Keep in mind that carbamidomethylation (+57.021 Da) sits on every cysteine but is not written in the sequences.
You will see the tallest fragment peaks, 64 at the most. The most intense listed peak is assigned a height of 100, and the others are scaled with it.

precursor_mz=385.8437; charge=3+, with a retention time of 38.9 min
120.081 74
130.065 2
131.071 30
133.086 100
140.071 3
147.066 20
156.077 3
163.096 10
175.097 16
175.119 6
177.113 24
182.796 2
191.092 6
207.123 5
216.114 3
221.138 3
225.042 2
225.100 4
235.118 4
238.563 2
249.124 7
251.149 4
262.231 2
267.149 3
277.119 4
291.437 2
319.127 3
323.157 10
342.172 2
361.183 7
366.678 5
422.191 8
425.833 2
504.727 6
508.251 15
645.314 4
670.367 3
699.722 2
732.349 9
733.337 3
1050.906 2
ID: FFESHFGER (99%)
Elemental formula: C54H70N14O15 | Theoretical neutral mass: 1154.5145 Da | Error: -4.5 ppm | Share of listed intensity explained: 35% | Cleavages seen: 6 of 8 | Order taken from the database: F2-E3, G7-E8
Fragment matches:
| m/z | ion |
|---|---|
| 120.081 | immonium F |
| 508.251 | y4+ |
| 323.157 | y5++ |
| 732.349 | y6+ |
| 422.191 | y7-H2O++ |
| 361.183 | y3+ |
| 175.119 | y1+ |
| 504.727 | y8++ |
| 366.678 | y6++ |
| 645.314 | y5+ |
| 267.149 | a2+ |

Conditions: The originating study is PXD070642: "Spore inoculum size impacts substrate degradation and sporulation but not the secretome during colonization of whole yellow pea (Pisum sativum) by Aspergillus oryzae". Organisms in this study: Lathyrus oleraceus and Aspergillus oryzae RIB40. The sample: material: aqueous extract of colonized pea; time: 7 days; medium: whole yellow pea (solid-state fermentation). The proteins underwent trypsin digestion. Mass spectrometer used: Orbitrap Exploris 480.